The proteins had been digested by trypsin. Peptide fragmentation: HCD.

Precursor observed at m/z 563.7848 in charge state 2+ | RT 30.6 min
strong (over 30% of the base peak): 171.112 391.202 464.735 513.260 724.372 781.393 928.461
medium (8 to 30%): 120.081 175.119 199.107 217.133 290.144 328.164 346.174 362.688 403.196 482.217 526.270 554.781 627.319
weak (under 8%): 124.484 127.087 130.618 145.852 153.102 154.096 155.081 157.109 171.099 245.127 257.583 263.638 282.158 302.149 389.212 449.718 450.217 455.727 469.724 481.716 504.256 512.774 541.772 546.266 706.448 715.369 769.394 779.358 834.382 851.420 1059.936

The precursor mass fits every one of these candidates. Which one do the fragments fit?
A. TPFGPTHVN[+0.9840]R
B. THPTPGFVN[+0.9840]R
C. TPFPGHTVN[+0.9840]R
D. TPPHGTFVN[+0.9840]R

Choose A, TPFGPTHVN[+0.9840]R.

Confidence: confident
Identified fragments: y(1) = 175.12; y(2) = 290.14; y(3) = 389.21; y(4) = 526.27; y(5) = 627.32; y(6) = 724.37; y(6)++ = 362.69; y(7) = 781.39; y(7)++ = 391.20; y(8) = 928.46; y(8)++ = 464.74; y(9)++ = 513.26; b(2) = 199.11; b(3) = 346.17; b(4) = 403.20; y(1)-H2O = 157.11; y(8)-H2O++ = 455.73; y(9)-H2O++ = 504.26; b(3)-H2O = 328.16; a(2) = 171.11; precursor-H2O++ = 554.78; int. GP-CO = 127.09; int. GP = 155.08; int. PF-CO = 217.13; int. PF = 245.13; int. PFG = 302.15; immonium F = 120.08